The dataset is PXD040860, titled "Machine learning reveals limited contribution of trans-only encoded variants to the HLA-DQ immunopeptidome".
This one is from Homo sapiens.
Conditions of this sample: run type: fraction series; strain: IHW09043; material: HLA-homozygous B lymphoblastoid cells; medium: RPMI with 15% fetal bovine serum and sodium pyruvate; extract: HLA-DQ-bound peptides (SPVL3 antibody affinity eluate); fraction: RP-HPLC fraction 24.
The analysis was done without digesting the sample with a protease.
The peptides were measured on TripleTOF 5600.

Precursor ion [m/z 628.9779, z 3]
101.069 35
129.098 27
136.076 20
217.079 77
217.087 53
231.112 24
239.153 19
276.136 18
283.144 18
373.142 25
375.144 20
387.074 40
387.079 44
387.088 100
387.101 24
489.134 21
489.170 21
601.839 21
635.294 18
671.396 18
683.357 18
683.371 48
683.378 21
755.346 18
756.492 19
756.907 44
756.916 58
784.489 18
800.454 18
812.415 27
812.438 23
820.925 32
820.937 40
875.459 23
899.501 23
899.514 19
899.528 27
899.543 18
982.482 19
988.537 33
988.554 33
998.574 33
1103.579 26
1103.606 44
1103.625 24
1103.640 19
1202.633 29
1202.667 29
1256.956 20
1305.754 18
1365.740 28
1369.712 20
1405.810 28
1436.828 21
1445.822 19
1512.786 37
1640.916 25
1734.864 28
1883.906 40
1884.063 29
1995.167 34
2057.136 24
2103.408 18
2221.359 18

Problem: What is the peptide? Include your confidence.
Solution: DEQFYVDLGRKETVW
Probability: 99%

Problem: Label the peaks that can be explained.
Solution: 217.079 a2, 756.907 y12(2+), 1512.786 y12, 101.069 Imm-Q, 988.554 y8, 820.925 y13(2+), 1202.667 y10, 1365.740 y11, 812.415 y13-NH3(2+), 1103.579 y9, 373.142 b3, 875.459 y7, 601.839 y10(2+), 136.076 Imm-Y, 800.454 y6-H2O, 683.357 y11(2+)

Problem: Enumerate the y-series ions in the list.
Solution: y7, y8, y9, y10, y11, y12 and y13.

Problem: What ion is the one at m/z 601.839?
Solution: The peak at m/z 601.839 comes from y10(2+), that is, the last 10 residues (VDLGRKETVW), charge 2+.

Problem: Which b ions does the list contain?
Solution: b3.

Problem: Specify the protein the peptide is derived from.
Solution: HLA class II histocompatibility antigen, DQ alpha 1 chain (HLA-DQA1, P01909), residues 55 to 69.